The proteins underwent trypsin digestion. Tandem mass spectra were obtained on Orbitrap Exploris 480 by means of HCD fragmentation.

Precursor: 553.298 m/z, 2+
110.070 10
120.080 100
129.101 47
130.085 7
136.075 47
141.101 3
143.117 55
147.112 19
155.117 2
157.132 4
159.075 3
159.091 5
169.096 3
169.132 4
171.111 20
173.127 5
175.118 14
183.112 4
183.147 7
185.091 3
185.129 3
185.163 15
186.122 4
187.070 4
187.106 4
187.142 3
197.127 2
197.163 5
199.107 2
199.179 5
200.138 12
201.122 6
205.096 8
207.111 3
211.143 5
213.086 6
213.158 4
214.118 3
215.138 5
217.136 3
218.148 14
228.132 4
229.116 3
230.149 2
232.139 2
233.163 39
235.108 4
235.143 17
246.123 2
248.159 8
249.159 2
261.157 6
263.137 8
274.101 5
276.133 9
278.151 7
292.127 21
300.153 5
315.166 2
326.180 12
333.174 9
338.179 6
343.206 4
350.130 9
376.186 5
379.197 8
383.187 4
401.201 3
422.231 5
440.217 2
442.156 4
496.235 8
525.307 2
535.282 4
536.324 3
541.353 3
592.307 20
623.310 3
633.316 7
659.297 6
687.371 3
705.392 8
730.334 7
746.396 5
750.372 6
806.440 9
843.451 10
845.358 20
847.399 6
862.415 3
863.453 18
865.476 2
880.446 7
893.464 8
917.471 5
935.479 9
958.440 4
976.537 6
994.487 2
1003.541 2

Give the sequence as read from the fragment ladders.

The precursor at m/z 553.298, charge 2+, has a neutral mass of 1104.581 Da.

y series, read from the C-terminus, beginning at water plus a proton (19.018):
y1 147.112: +128.094 = K
y2 248.159: +101.047 = T
y3 379.197: +131.038 = M
y? 535.282: +156.085 = tentatively R, or G + V, order unknown
y? 592.307: +57.025 = G
y? 705.392: +113.085 = L/I
y? 806.440: +101.048 = T
y? 935.479: +129.039 = E
Beyond the last y ion, up to the whole peptide (MH+): 170.11 = tentatively A + V, or G + L/I, order unknown

Start at 1.007 (a proton) and follow the b series from the N-terminus:
b2 171.111: +170.104 = tentatively A + V, or G + L/I, order unknown
b3 300.153: +129.042 = E
b4 401.201: +101.048 = T

These singly charged ions give only part of the sequence: {170.104}ETLG{156.085}MTK. Leu and Ile weigh the same, so both are written L.

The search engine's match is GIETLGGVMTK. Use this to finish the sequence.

Gap 170.104 -> GI (170.106)
Gap 156.085 -> GV (156.090)
Calculated mass 1104.585 Da; observed 1104.581 Da.

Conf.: near certain
Ions assigned:
| m/z | ion |
|---|---|
| 129.101 | y1-H2O |
| 130.085 | y1-NH3 |
| 143.117 | a2 |
| 147.112 | y1 |
| 171.111 | b2 |
| 214.118 | GGV internal |
| 228.132 | LGG internal |
| 230.149 | y2-H2O |
| 248.159 | y2 |
| 300.153 | b3 |
| 379.197 | y3 |
| 383.187 | b4-H2O |
| 401.201 | b4 |
| 535.282 | y5 |
| 592.307 | y6 |
| 705.392 | y7 |
| 806.440 | y8 |
| 917.471 | y9-H2O |
| 935.479 | y9 |